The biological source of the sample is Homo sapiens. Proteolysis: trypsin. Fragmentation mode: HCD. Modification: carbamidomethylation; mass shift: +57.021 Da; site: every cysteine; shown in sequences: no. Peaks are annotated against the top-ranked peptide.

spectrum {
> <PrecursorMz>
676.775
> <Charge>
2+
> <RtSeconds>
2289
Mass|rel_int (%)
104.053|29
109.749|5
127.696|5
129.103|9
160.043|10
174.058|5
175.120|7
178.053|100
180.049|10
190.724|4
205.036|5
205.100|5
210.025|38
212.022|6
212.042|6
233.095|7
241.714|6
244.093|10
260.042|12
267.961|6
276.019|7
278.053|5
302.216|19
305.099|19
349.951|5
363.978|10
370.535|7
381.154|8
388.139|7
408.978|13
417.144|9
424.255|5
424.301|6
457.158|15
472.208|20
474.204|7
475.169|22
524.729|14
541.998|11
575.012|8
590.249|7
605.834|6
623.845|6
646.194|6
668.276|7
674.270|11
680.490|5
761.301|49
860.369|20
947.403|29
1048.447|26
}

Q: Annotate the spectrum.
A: y1+ +R (175.120) | y3+ +HC (472.208) | y5+ +SD (674.270) | y6+ +S (761.301) | y6++ (381.154) | y7+ +V (860.369) | y8+ +S (947.403) | y8++ (474.204) | y9+ +T (1048.447) | y9++ (524.729) | y10++ +M (590.249) | b1+ +[Acetyl]-M (174.058) | b2+ +M (305.099) | b3-H2O+ (388.139) | b4-H2O+ (475.169) | internal-MT-CO (205.100) | internal-MT (233.095) | immonium M (104.053)

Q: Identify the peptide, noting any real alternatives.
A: [Acetyl]-MMTSVSSDHCR
Chance of being right: 0.99

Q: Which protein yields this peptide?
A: Ubiquitin-associated protein 2 (UBAP2, Q5T6F2), residues 1 to 11.